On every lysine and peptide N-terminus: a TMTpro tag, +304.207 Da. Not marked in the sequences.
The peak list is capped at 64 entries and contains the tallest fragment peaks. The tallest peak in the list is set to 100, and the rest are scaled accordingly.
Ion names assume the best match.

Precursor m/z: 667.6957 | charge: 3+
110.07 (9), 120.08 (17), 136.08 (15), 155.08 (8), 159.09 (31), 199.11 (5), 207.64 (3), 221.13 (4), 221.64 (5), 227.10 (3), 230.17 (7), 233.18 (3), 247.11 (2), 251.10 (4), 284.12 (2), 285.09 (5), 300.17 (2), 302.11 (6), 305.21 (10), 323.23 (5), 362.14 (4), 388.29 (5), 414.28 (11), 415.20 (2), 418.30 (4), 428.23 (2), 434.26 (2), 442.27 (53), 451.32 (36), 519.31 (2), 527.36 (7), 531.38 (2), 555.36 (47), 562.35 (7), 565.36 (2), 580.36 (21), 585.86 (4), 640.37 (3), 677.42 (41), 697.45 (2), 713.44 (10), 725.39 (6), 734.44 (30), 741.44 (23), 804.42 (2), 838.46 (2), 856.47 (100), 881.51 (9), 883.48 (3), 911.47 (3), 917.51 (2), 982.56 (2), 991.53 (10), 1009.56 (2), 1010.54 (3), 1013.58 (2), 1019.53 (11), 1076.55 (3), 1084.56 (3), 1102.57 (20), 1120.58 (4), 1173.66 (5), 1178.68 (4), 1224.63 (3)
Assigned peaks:
y1 451.32
y2 580.36
y3 677.42
y4 734.44
y5 881.51
y6 982.56
b1 442.27
b1^2 221.64
b2 555.36
b3 741.44
b4 856.47
b5 1019.53
b6 1120.58
y2-H2O 562.35
b4-H2O 838.46
b6-H2O 1102.57
a1 414.28
a2 527.36
a3 713.44
a5 991.53
int(GP) 155.08
int(PE-CO) 199.11
int(PE) 227.10
int(GPE) 284.12
int(LW) 300.17
int(WD) 302.11
int(LWD) 415.20
imm(H) 110.07
imm(F) 120.08
imm(Y) 136.08
imm(W) 159.09
tag ion 305.21
Potential peptides:
1. HLWDYTFGPEK: 0.99
Mods: only the fixed ones | Molecular formula: C83[13C]14H139N17[15N]4O24 | Monoisotopic mass: 2000.0653 Da | Mass error: -0.0 ppm | Intensity explained: 84% | Bond coverage: 10 of 10 | Source protein: Actin-related protein 2 (ACTR2, P61160) | Position in protein: 87-97 | Taxon: Homo sapiens | Residues the ladder does not order: none

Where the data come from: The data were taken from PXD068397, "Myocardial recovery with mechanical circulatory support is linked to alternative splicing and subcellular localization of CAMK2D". Sample: Homo sapiens. Enzyme: trypsin. The experiment used Q Exactive HF-X as its mass spectrometer. Processing: isotope clusters collapsed and converted to charge 1; other peaks left as measured.